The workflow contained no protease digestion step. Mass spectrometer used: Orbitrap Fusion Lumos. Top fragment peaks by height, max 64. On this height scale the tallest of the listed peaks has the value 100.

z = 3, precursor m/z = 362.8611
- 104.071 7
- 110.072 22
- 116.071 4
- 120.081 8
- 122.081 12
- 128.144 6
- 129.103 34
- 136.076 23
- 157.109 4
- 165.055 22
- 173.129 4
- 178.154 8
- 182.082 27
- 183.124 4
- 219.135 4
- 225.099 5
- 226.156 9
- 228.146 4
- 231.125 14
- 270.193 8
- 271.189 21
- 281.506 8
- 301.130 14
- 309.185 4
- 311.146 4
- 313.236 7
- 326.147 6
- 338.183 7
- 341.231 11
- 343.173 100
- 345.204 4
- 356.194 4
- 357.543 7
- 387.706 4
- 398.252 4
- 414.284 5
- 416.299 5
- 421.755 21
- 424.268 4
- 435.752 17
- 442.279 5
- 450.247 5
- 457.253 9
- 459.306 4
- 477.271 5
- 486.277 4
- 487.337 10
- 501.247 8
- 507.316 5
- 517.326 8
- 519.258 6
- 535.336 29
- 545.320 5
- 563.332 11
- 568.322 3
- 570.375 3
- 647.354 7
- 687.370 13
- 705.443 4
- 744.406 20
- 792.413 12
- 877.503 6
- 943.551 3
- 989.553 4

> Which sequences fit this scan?
RADPKHSLY [0.99]

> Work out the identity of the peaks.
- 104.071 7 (unknown)
- 110.072 22 (immonium H)
- 116.071 4 (unknown)
- 120.081 8 (unknown)
- 122.081 12 (unknown)
- 128.144 6 (unknown)
- 129.103 34 (unknown)
- 136.076 23 (immonium Y)
- 157.109 4 (unknown)
- 165.055 22 (unknown)
- 173.129 4 (unknown)
- 178.154 8 (unknown)
- 182.082 27 (y1)
- 183.124 4 (unknown)
- 219.135 4 (unknown)
- 225.099 5 (unknown)
- 226.156 9 (unknown)
- 228.146 4 (b2)
- 231.125 14 (unknown)
- 270.193 8 (unknown)
- 271.189 21 (unknown)
- 281.506 8 (unknown)
- 301.130 14 (unknown)
- 309.185 4 (unknown)
- 311.146 4 (unknown)
- 313.236 7 (unknown)
- 326.147 6 (b3-NH3)
- 338.183 7 (HSL internal)
- 341.231 11 (unknown)
- 343.173 100 (b3)
- 345.204 4 (unknown)
- 356.194 4 (unknown)
- 357.543 7 (unknown)
- 387.706 4 (b7-H2O²⁺)
- 398.252 4 (unknown)
- 414.284 5 (unknown)
- 416.299 5 (unknown)
- 421.755 21 (unknown)
- 424.268 4 (unknown)
- 435.752 17 (unknown)
- 442.279 5 (unknown)
- 450.247 5 (PKHS internal)
- 457.253 9 (unknown)
- 459.306 4 (unknown)
- 477.271 5 (unknown)
- 486.277 4 (unknown)
- 487.337 10 (unknown)
- 501.247 8 (y4-H2O)
- 507.316 5 (unknown)
- 517.326 8 (unknown)
- 519.258 6 (y4)
- 535.336 29 (unknown)
- 545.320 5 (unknown)
- 563.332 11 (PKHSL internal)
- 568.322 3 (b5)
- 570.375 3 (unknown)
- 647.354 7 (y5)
- 687.370 13 (b6-H2O)
- 705.443 4 (unknown)
- 744.406 20 (y6)
- 792.413 12 (b7)
- 877.503 6 (unknown)
- 943.551 3 (unknown)
- 989.553 4 (unknown)

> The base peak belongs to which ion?
m/z 343.173 = b3; the first 3 residues (RAD), charge 1+.

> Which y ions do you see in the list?
y1, y4, y5 and y6.